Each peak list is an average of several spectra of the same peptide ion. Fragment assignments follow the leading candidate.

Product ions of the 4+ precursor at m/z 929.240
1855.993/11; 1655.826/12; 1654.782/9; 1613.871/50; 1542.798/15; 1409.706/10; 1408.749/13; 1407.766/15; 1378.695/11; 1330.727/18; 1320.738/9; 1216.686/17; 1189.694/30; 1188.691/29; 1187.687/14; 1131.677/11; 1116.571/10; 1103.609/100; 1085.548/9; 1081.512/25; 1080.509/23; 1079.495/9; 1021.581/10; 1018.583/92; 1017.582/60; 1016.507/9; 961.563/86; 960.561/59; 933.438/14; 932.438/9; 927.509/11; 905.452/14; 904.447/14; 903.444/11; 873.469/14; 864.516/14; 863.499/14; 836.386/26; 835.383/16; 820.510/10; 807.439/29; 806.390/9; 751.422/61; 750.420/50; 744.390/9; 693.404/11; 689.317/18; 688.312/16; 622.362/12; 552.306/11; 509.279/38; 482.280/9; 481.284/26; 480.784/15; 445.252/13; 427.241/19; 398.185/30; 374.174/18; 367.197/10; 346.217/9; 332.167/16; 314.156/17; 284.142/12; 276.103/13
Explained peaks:
- y9, 1103.609
- y9^2, 552.306
- y10 +L, 1216.686
- y11 +N, 1330.727
- y13 +PW, 1613.871
- y13^2, 807.439
- b3 +MIS, 332.167
- b4 +L, 445.252
- b3-H2O, 314.156
- b4-H2O, 427.241
- int. PWN, 398.185
ID: MISLIAALAVDRVIGMEN(deam)AMPWNLPADLAWFKR
Probability: 0.60
Not ruled out: none

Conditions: Organism(s): Escherichia coli. The technique used to fragment the peptides was HCD.